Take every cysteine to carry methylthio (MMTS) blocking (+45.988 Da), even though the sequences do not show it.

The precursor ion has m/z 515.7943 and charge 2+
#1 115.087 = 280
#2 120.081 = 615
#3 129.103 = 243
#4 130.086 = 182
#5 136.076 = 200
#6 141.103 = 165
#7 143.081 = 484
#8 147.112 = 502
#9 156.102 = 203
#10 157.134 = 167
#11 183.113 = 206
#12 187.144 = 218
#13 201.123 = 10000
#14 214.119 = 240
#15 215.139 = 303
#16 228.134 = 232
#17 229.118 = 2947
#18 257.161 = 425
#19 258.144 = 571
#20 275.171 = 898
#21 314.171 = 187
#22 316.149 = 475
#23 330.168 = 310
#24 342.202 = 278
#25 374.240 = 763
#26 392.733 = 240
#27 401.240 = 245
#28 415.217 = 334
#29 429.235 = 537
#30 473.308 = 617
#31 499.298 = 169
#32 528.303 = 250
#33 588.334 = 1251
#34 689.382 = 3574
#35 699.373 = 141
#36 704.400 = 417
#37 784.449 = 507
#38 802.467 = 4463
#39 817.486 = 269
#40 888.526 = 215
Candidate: DILTDVVQK, high
Mods: none
Monoisotopic mass: 1029.5706 Da
Precursor mass error: +3.3 ppm
Explained intensity: 88%
Source protein: Aldehyde oxidase 1 (Aox1, Q9Z0U5)
Location: 316-324
Measured neutral mass: 1029.574 Da
Peak identities:
#1 115.087 = 280 unknown
#2 120.081 = 615 unknown
#3 129.103 = 243 y1-H2O
#4 130.086 = 182 y1-NH3
#5 136.076 = 200 unknown
#6 141.103 = 165 unknown
#7 143.081 = 484 unknown
#8 147.112 = 502 y1
#9 156.102 = 203 unknown
#10 157.134 = 167 unknown
#11 183.113 = 206 unknown
#12 187.144 = 218 int. LT-CO
#13 201.123 = 10000 a2
#14 214.119 = 240 unknown
#15 215.139 = 303 int. LT
#16 228.134 = 232 int. VQ
#17 229.118 = 2947 b2
#18 257.161 = 425 y2-H2O
#19 258.144 = 571 y2-NH3
#20 275.171 = 898 y2
#21 314.171 = 187 int. DVV
#22 316.149 = 475 int. TDV
#23 330.168 = 310 int. LTD
#24 342.202 = 278 b3
#25 374.240 = 763 y3
#26 392.733 = 240 y7-H2O++
#27 401.240 = 245 unknown
#28 415.217 = 334 int. TDVV
#29 429.235 = 537 int. LTDV
#30 473.308 = 617 y4
#31 499.298 = 169 unknown
#32 528.303 = 250 unknown
#33 588.334 = 1251 y5
#34 689.382 = 3574 y6
#35 699.373 = 141 unknown
#36 704.400 = 417 unknown
#37 784.449 = 507 y7-H2O
#38 802.467 = 4463 y7
#39 817.486 = 269 unknown
#40 888.526 = 215 unknown
Probably co-isolated: AAALEIAMIK/2 at m/z 515.80, with b2 143.081, b3 214.119, y6 704.400, y7 817.486, y8 888.526

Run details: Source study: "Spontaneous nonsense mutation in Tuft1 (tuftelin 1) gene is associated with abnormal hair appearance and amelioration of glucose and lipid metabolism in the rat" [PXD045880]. Sample origin: Rattus norvegicus. enzyme=trypsin. Instrument = Orbitrap Exploris 480; fragmentation = HCD.